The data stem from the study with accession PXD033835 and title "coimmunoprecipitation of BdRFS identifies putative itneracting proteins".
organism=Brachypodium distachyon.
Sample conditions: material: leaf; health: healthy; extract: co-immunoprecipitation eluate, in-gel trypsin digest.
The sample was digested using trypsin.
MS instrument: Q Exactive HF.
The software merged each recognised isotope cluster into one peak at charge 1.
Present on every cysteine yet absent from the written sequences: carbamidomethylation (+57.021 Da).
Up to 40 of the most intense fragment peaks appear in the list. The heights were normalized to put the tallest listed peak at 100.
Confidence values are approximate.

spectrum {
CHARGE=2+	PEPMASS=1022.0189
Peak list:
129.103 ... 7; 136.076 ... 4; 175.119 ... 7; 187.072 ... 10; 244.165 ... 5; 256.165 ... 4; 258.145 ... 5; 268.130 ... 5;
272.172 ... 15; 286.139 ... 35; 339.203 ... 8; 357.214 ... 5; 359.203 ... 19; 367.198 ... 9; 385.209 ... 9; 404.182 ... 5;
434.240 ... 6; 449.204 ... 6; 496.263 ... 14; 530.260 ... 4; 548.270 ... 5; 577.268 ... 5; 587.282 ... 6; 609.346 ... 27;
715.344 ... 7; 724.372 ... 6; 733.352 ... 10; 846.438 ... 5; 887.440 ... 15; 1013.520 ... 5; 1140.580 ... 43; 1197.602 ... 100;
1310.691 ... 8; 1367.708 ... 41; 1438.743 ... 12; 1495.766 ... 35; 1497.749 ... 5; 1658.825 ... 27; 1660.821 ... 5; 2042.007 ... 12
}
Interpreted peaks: 1197.602 [y11] | 1140.580 [y10] | 1367.708 [y13] | 286.139 [b3] | 1495.766 [y15] | 1658.825 [y16] | 609.346 [y5] | 359.203 [y3] | 887.440 [y7] | 272.172 [y2] | 496.263 [y4] | 1438.743 [y14] | 187.072 [b2] | 733.352 [b8] | 367.198 [b4-H2O] | 385.209 [b4] | 1310.691 [y12] | 175.119 [y1] | 715.344 [b8-H2O] | 724.372 [y6] | 587.282 [b6-H2O] | 268.130 [b3-H2O] | 846.438 [b9] | 548.270 [b5] | 357.214 [a4] | 258.145 [a3] | 136.076 [imm(Y)] | 256.165 [int. GVV] | 530.260 [b5-H2O]
Peptide candidates: {"EGVVYGAGIGPGVYDIHSPR": 0.99}
Modifications: none | Molecular formula: C92H139N25O28 | Calculated mass: 2042.0221 Da | Precursor error: +0.5 ppm | Explained intensity: 88% | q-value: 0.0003 | From protein: 5-methyltetrahydropteroyltriglutamate--homocysteine S-methyltransferase (LOC100837608, I1IG93) | Position in protein: 685-704 | Species: Brachypodium distachyon